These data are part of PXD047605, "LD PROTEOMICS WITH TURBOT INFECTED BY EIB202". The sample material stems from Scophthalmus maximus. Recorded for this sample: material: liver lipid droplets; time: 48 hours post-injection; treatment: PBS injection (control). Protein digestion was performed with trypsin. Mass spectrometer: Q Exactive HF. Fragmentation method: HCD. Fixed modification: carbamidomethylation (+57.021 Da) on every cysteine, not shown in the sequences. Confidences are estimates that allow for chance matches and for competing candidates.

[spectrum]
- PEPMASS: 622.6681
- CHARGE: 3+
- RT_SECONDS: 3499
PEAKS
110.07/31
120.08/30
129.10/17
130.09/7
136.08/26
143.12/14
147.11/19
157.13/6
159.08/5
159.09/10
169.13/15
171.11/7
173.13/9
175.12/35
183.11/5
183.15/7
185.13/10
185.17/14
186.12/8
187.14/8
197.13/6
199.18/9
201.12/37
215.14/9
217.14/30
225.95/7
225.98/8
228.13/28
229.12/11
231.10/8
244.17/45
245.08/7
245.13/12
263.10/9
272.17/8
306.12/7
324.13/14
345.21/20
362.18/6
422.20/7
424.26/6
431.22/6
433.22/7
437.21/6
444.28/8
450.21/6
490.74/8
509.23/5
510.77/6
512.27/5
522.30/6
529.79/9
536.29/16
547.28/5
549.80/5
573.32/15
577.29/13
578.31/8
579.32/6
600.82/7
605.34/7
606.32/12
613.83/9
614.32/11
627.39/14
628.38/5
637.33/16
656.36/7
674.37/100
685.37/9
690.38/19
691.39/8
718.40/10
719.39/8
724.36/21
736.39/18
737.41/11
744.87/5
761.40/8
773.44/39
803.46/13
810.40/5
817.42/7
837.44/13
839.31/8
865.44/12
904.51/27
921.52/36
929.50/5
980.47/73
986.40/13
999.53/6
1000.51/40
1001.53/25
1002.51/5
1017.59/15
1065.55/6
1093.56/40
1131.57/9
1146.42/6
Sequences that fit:
1. GLEHVTVEDLVTEVTPK (99%)
Molecular formula: C82H136N20O29
Error: +2.3 ppm
Bond coverage: 14 of 16
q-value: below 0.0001
Annotation: 110.07 (imm(H)), 129.10 (y1-H2O), 130.09 (y1-NH3), 143.12 (a2), 147.11 (y1), 171.11 (b2), 244.17 (y2), 345.21 (y3), 437.21 (b4), 444.28 (y4), 490.74 (b9++), 536.29 (b5), 547.28 (b10++), 573.32 (y5), 637.33 (b6), 656.36 (y6-H2O), 674.37 (y6), 718.40 (b7-H2O), 736.39 (b7), 761.40 (b14++), 773.44 (y7), 865.44 (b8), 980.47 (b9), 1065.55 (a10), 1093.56 (b10)